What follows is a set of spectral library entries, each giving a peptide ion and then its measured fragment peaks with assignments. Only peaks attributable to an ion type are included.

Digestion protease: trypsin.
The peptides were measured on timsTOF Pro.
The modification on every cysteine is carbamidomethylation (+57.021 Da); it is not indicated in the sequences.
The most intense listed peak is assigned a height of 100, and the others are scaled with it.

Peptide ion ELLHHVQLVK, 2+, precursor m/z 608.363
365.191 11 int HVQ
365.205 19 b6(2+)
429.237 20 b7(2+)
465.280 9 a4
475.264 16 b4-18
487.317 12 y4
493.275 10 b4
586.389 32 y5
602.336 38 a5
612.321 43 b5-18
630.332 60 b5
701.408 10 a6
711.398 34 b6-18
723.444 29 y6
729.402 100 b6
839.449 46 b7-18
857.452 39 b7
860.506 94 y7
970.537 42 b8
973.593 22 y8
1069.610 17 b9
1215.723 52 precursor
Confidence: 99%

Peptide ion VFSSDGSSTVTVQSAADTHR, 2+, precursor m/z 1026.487
528.258 2 y4
599.281 2 y5
670.326 3 y6
740.329 2 y7-17
757.355 3 y7
867.405 2 y8-18
885.416 10 y8
903.402 2 y18(2+)
949.422 2 b10-18
984.488 1 y9
1017.468 3 precursor-18(2+)
1085.524 8 y10
1184.593 3 y11
1516.743 2 y15
2051.951 100 precursor
Confidence: 99%

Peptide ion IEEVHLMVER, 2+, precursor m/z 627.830
215.136 1 a2
243.131 6 b2
251.151 2 int HL
304.160 2 y2
348.162 2 int EVH-18
366.175 4 int EVH
372.173 11 b3
403.228 5 y3
443.247 2 a4
471.241 4 b4
481.258 2 int VHLM
495.217 2 int EEVH
497.761 2 y8-18(2+)
506.764 8 y8(2+)
534.267 35 y4
562.284 6 y9-18(2+)
580.308 12 a5
608.309 7 b5
618.822 2 precursor-18(2+)
647.351 75 y5
721.387 8 b6
767.385 9 y6-17
784.410 100 y6
852.439 3 b7
883.479 33 y7
951.486 1 b8
1012.524 22 y8
1141.561 36 y9
Confidence: 99%

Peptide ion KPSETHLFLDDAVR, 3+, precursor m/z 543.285
302.094 36 int DDA
340.671 38 b6(2+)
345.223 28 y3
397.211 35 b7(2+)
575.273 57 y5
584.807 25 b10(2+)
663.302 38 b6-17
688.363 100 y6
750.379 27 y13(2+)
835.427 75 y7
948.510 42 y8
1085.553 25 y9
Confidence: 99%